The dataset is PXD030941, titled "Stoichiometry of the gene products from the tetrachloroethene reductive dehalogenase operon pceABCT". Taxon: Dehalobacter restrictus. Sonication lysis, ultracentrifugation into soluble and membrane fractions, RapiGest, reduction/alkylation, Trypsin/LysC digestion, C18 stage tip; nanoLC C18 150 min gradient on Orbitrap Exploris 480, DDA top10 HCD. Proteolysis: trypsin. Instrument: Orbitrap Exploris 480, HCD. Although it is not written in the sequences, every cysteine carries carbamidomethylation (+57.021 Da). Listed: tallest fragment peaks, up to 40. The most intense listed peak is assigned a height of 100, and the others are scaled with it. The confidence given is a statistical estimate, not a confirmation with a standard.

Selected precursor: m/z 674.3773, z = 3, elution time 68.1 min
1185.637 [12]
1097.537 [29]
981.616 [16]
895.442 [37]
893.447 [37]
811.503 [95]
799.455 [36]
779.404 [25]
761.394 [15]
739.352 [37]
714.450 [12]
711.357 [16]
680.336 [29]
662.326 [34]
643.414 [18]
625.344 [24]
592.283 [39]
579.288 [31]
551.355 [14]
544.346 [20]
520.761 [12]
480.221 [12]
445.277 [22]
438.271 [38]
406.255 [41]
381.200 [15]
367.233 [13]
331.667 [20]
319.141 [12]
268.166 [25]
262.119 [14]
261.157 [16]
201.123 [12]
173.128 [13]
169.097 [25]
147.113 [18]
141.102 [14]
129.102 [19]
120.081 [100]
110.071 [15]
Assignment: HVENVTVNFGLPAVVAINK
Match probability: 99%
PTMs: none; Molecular formula: C92H149N25O26; Monoisotopic mass: 2020.1106 Da; Intensity explained: 81%; Organism: Dehalobacter restrictus; Neutral mass: 2020.110 Da
Annotated peaks:
- immonium H, 110.071
- immonium F, 120.081
- y1-18, 129.102
- internal PA-28, 141.102
- y1, 147.113
- internal PA, 169.097
- internal VT-28, 173.128
- internal VT, 201.123
- y2, 261.157
- internal NF, 262.119
- internal GLP, 268.166
- internal NFG, 319.141
- b6-18^2, 331.667
- internal PAVV, 367.233
- b7-18^2, 381.200
- y8^2, 406.255
- internal PAVVA, 438.271
- y4, 445.277
- b4, 480.221
- b9^2, 520.761
- y5, 544.346
- internal PAVVAI, 551.355
- b5, 579.288
- y6, 643.414
- b6-18, 662.326
- b6, 680.336
- y7, 714.450
- b7-18, 761.394
- b7, 779.404
- y8, 811.503
- b8, 893.447
- y10, 981.616
- b10, 1097.537
Likely interfering peptide: RSGYQFVGLTDPLEAIEK, charge 3, m/z 675.02; its peaks: b5 592.283, b6 739.352, y7 799.455, b8 895.442, y11 1185.637